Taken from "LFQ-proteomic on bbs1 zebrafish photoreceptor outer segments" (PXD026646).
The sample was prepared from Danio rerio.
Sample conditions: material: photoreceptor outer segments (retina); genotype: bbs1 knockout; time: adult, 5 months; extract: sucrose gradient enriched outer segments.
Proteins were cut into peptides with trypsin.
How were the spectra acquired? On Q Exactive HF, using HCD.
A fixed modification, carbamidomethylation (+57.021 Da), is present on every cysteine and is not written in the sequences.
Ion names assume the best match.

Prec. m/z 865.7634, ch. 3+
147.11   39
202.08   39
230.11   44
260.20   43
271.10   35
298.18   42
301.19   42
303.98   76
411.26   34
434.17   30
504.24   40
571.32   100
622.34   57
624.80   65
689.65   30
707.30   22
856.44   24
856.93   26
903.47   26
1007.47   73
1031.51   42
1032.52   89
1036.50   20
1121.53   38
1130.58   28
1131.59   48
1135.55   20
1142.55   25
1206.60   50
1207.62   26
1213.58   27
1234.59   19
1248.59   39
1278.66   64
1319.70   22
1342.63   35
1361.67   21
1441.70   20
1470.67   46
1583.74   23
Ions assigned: y(1) +K at 147.11, y(3) +PG at 301.19, y(9) at 1007.47, y(9)^2+ at 504.24, y(10) +N at 1121.53, y(11) +L at 1234.59, b(12) at 1248.59, b(13) +L at 1361.67
Peptide call: FPVVAVM[Oxidation]STGNELLNPEDDLHPGK
Probability correct: 90%
Not ruled out: none in contention
Modifications: oxidation on M7 | Elemental formula: C114H179N29O38S | Calculated monoisotopic mass: 2594.2687 Da | Precursor mass error: -0.1 ppm | Bond coverage: 6 of 23 | Taxon: Danio rerio